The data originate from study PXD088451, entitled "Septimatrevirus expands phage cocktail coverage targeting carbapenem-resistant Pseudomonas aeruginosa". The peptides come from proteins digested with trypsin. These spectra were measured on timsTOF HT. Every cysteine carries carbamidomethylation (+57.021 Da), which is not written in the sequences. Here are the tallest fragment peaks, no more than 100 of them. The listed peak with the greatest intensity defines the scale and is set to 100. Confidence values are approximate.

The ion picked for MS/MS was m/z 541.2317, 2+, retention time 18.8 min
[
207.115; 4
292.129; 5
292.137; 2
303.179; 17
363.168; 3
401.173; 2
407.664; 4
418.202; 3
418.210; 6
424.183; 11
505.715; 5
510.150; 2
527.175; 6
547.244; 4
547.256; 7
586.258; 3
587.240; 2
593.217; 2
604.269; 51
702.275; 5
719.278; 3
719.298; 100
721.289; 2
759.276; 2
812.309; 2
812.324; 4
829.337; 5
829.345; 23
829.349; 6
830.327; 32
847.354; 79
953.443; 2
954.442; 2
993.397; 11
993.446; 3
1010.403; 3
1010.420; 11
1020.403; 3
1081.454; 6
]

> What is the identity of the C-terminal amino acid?
R (arginine).

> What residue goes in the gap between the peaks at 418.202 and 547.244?
A gap of 129.042 fits glutamate (E), residue mass 129.043.

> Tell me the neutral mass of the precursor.
In daltons, 1080.449, from (m/z − 1.00728) × 2.

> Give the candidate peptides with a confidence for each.
AYQDGEDQR [99%]

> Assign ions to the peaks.
303.179	y2
418.202	y3
547.244	y4
604.269	y5
719.298	y6
847.354	y7
424.183	y7 2+
1010.420	y8
505.715	y8 2+
363.168	b3
401.173	y3-NH3
586.258	y5-H2O
587.240	y5-NH3
702.275	y6-NH3
829.345	y7-H2O
830.327	y7-NH3
993.397	y8-NH3
207.115	a2
1081.454	parent
292.129	int(YQ)

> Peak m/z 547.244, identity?
That peak, m/z 547.244, is y4: the last 4 residues (EDQR), charge 1+.